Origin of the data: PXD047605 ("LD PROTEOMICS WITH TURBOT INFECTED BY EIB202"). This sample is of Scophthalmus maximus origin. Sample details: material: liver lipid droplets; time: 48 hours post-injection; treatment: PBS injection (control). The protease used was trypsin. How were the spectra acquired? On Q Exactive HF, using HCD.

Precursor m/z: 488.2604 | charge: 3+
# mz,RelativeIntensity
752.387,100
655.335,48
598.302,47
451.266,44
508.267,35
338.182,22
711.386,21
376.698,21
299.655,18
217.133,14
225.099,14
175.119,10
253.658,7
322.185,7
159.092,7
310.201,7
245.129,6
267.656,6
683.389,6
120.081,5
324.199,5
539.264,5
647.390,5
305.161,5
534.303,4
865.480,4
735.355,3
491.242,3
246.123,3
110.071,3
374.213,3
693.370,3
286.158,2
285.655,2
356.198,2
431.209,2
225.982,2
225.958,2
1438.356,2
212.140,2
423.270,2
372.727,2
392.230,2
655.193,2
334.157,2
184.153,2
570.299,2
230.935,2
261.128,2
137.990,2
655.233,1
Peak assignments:
imm. H 110.071
imm. F 120.081
imm. W 159.092
y1 175.119
b4-H2O++ 217.133
b2 225.099
int PF 245.129
y3-NH3++ 246.123
int LM[Oxidation] 261.128
b5++ 299.655
y2-NH3 305.161
y2 322.185
int FW 334.157
b3 338.182
b6++ 356.198
int LLM[Oxidation] 374.213
y5++ 376.698
a4 423.270
int PFW 431.209
b4 451.266
y3-NH3 491.242
y3 508.267
b5-CH4SO 534.303
b5 598.302
b6-CH4SO 647.390
y4 655.335
a6 683.389
b6-H2O 693.370
b6 711.386
y5-NH3 735.355
y5 752.387
y6 865.480
Plausible peptides:
1. SHLLM[Oxidation]LPFWFR	near certain
Modifications: oxidation on M5
Precursor error: +0.2 ppm
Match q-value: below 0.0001
Order taken from the database: S1-H2